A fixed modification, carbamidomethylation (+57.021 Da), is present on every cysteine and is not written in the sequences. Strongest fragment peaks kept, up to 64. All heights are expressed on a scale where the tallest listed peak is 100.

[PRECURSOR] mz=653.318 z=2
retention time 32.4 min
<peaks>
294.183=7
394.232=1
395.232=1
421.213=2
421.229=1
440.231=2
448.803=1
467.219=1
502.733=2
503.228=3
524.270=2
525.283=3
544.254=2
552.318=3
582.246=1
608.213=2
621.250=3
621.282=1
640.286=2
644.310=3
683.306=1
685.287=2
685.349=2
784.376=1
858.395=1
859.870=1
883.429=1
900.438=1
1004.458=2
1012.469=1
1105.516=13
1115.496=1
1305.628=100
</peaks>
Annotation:
* 294.183 = y2 +FK
* 524.270 = y4 +TE
* 1004.458 = y8
* 502.733 = y8^2+
* 1105.516 = y9 +T
* 552.318 = b5
* 883.429 = b8 +DDT
* 1012.469 = b9 +E
* 621.282 = y5-H2O
* 544.254 = y9-H2O^2+
* 421.213 = b4-H2O
* 644.310 = parent-H2O^2+
* 1305.628 = parent
Best match: SLTHLDDTEFK
Posterior probability: 99%
Other possibilities: none
Modified residues: none
Elemental formula: C57H88N14O21
Theoretical neutral mass: 1304.6248 Da
Share of listed intensity explained: 82%

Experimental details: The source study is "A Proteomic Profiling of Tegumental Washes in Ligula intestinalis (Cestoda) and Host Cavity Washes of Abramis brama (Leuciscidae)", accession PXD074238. Conditions of this sample: extract: PBS wash with protease inhibitors. The sample was digested using trypsin. Spectra were acquired on timsTOF Pro.